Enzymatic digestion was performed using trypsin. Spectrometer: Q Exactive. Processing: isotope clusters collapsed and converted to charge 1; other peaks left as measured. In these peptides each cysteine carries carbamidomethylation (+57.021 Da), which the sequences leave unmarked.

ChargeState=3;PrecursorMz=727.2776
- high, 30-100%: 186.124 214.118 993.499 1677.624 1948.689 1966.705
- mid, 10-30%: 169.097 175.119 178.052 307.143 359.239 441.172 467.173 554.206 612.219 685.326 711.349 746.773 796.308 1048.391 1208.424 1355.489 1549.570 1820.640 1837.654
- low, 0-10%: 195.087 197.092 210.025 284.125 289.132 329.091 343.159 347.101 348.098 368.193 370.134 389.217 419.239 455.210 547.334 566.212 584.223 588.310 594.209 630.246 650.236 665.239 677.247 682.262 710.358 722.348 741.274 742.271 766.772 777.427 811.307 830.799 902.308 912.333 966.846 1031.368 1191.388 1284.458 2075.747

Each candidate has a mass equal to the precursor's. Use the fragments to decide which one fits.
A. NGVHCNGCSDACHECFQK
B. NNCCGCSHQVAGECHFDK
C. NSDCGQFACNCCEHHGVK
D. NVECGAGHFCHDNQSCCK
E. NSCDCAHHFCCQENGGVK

NVECGAGHFCHDNQSCCK, labeled D.

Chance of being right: 0.99
Fragment ions: [(186.124, "a2"), (195.087, "internal-GH"), (197.092, "b2-NH3"), (214.118, "b2"), (289.132, "y2-H2O"), (307.143, "y2"), (329.091, "internal-ECG-H2O"), (343.159, "b3"), (347.101, "internal-ECG"), (467.173, "y3"), (554.206, "y4"), (665.239, "y5-NH3"), (682.262, "y5"), (741.274, "b13-NH3++"), (746.773, "y11++"), (766.772, "y12-NH3++"), (796.308, "y6"), (830.799, "y14-NH3++"), (1031.368, "y8-NH3"), (1048.391, "y8"), (1191.388, "y9-NH3"), (1208.424, "y9"), (1355.489, "y10"), (1549.570, "y12"), (1677.624, "y14"), (1820.640, "y15-NH3"), (1837.654, "y15"), (1948.689, "y16-H2O"), (1966.705, "y16")]